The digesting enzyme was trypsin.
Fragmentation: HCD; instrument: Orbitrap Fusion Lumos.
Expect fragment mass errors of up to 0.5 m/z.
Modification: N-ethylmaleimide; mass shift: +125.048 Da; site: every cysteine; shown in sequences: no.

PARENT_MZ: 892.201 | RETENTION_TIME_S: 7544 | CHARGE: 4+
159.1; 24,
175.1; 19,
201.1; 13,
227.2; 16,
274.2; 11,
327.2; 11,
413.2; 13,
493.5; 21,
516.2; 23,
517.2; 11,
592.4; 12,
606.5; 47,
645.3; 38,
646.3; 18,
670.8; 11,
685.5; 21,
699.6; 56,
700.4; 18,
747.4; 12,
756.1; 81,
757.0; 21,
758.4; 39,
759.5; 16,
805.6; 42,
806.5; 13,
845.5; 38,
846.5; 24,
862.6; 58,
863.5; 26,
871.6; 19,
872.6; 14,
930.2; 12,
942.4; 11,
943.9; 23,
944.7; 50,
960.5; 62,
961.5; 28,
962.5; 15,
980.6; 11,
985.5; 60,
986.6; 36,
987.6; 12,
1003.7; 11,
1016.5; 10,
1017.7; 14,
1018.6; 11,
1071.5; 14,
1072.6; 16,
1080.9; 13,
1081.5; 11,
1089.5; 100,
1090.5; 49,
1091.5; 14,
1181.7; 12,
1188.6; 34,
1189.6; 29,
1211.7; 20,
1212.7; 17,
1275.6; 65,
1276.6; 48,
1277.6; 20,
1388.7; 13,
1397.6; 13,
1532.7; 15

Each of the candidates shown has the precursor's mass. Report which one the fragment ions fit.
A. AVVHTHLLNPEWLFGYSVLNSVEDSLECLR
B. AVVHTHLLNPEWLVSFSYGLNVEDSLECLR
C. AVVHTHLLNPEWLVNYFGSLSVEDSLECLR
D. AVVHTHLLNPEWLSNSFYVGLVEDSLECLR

C
Matched b and y ions per candidate: 19 for A, 19 for B, 23 for C and 18 for D.

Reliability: 0.99
Ion assignments:
159.1,W immonium
175.1,y1
493.5,b9^2
516.2,y3
606.5,b11^2
645.3,y4 or b6
699.6,b12^2
756.1,b13^2
758.4,y5
759.5,y5 iso1
805.6,b14^2
845.5,y6
846.5,y6 iso1
862.6,b15^2
871.6,b8
942.4,y7-H2O
943.9,b16^2
960.5,y7
961.5,y7 iso1
985.5,b9
986.6,b9 iso1
1017.7,b17^2
1071.5,y8-H2O
1089.5,y8
1090.5,y8 iso1
1188.6,y9
1211.7,b11
1212.7,b11 iso1
1275.6,y10
1276.6,y10 iso1
1388.7,y11
1397.6,b12
1532.7,y13